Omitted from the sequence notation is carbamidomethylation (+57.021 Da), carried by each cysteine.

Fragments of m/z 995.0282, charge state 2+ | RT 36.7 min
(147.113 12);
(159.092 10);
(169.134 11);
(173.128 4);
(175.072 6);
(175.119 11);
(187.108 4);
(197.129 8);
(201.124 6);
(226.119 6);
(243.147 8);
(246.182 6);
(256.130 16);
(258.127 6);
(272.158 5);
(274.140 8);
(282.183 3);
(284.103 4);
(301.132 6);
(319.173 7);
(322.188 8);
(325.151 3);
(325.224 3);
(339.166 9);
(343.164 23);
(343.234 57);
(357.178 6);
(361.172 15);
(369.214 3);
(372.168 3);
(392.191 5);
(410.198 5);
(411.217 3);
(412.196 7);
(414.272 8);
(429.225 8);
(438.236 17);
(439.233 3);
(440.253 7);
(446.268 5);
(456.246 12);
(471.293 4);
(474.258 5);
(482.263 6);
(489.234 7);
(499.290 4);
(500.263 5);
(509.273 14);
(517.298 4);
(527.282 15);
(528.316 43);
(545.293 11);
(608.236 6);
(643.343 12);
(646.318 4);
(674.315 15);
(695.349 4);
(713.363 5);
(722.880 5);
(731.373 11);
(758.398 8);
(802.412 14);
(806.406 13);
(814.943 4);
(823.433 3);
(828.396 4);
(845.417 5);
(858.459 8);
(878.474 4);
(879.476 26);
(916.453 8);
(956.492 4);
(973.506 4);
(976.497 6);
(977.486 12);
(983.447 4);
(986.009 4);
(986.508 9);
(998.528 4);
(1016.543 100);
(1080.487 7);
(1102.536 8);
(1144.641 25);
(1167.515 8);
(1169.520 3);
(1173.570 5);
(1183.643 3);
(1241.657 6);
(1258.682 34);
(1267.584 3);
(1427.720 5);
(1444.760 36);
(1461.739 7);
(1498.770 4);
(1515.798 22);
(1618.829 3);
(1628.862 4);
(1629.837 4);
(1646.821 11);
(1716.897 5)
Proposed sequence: SSVSLAWNKPIYDGGAPVK
Match confidence: 0.99
Other contenders: none
Modified residues: none
Monoisotopic mass: 1988.0367 Da
Precursor error: +2.6 ppm
Share of listed intensity explained: 70%
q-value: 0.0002
Observed mass: 1988.042 Da
Stretches of unproven order: P10-I11
What each peak is:
147.113: y1
159.092: imm(W)
169.134: internal PV-CO
173.128: internal SL-CO
175.072: b2
187.108: internal SV
197.129: internal PV
201.124: internal SL
226.119: internal GAP
243.147: internal NK
246.182: y2
256.130: b3-H2O
272.158: internal SLA
274.140: b3
301.132: internal WN
325.224: y3-H2O
343.164: b4-H2O
343.234: y3
361.172: b4
372.168: internal AWN
414.272: y4
429.225: internal WNK
456.246: b5-H2O
471.293: y5
474.258: b5
489.234: internal PIYD
500.263: y10-NH3++
517.298: a6
527.282: b6-H2O
528.316: y6
545.293: b6
643.343: y7
713.363: b7-H2O
722.880: y13++
731.373: b7
758.398: y14++
806.406: y8
814.943: y15++
828.396: b8-NH3
845.417: b8
858.459: y16++
956.492: b9-NH3
973.506: b9
986.508: parent-NH3++
998.528: y10-H2O
1016.543: y10
1144.641: y11
1183.643: b11
1241.657: y12-NH3
1258.682: y12
1444.760: y13
1461.739: b13
1498.770: y14-NH3
1515.798: y14
1618.829: a16
1646.821: b16

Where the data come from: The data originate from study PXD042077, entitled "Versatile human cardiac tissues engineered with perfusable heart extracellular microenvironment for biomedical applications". The specimen is from Sus scrofa domesticus. The sample: material: decellularized heart extracellular matrix hydrogel. Proteins were cut into peptides with trypsin. Setup: Q Exactive HF, HCD.